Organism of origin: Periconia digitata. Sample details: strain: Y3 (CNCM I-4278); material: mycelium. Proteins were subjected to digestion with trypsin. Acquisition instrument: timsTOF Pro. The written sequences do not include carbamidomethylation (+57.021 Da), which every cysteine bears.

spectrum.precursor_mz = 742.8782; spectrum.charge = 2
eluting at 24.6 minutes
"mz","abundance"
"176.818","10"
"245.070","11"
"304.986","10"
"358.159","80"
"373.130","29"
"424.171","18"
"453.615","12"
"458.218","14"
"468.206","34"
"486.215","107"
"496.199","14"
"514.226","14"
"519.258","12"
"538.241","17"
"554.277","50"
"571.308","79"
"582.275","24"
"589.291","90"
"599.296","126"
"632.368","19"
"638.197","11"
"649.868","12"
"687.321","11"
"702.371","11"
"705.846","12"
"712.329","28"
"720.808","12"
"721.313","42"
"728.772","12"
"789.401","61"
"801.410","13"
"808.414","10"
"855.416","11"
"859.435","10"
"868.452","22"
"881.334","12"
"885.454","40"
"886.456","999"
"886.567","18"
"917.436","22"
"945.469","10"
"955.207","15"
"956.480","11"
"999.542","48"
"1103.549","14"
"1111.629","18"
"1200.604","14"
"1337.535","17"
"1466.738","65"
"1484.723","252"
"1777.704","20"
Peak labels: y5 (589.29); y6 +I (702.37); y7 +S (789.40); y8 +P (886.46); y9 +L (999.54); b3 +LDE (358.16); b4 +Q (486.22); b5 +L (599.30); y8-18 (868.45); b4-18 (468.21); b5-17 (582.28); a4 (458.22); a5 (571.31); DEQ internal (373.13)
Top hit: LDEQLPSIEQNAK
Est. probability: 0.99
Chemical formula: C63H105N17O24
Calculated mass: 1483.7518 Da
Precursor mass error: -6.7 ppm
Cleavages seen: 6 of 12
Precursor neutral mass: 1483.742 Da
Stretches of unproven order: L1-E3, E9-K13